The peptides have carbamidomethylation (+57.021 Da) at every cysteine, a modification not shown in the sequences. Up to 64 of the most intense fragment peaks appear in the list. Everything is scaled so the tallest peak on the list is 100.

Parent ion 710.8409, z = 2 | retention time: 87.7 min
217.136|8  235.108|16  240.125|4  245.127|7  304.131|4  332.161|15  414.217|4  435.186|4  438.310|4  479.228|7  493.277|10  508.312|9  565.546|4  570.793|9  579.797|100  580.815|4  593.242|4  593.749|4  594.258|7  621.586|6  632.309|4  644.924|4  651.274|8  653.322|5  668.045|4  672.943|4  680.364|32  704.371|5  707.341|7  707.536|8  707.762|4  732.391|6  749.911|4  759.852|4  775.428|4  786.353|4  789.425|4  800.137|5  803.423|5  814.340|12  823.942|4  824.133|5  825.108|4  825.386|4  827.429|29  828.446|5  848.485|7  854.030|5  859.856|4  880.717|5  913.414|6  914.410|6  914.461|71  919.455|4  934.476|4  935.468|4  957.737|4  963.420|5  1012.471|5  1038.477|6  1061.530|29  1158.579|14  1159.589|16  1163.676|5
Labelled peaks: y4 = 508.31; y6 +GD = 680.36; y7 +F = 827.43; y7^2 = 414.22; y8 +S = 914.46; y9 +F = 1061.53; y10 +P = 1158.58; y10^2 = 579.80; y11^2 +F = 653.32; b5 = 594.26; y10-H2O^2 = 570.79; a2 = 235.11; a3 = 332.16; internal FP = 245.13; internal GDYV = 435.19; internal FPFS = 479.23; internal PFSFGD = 651.27; y10 M+1 = 1159.59
Match: DFPFSFGDYVVK
How sure: high
Modified residues: none
Molecular formula: C70H93N13O19
Calculated monoisotopic mass: 1419.6711 Da
Error: -2.7 ppm
Explained intensity: 63%
Bond coverage: 7 of 11
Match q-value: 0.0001
Measured neutral mass: 1419.667 Da
Residues the ladder does not order: G7-D8, Y9-K12

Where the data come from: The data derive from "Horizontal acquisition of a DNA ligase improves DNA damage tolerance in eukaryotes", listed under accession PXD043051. The origin of the sample is Adineta vaga. Recorded for this sample: material: whole animal soluble protein extract. Protease for the digest: trypsin. Measured on timsTOF Pro.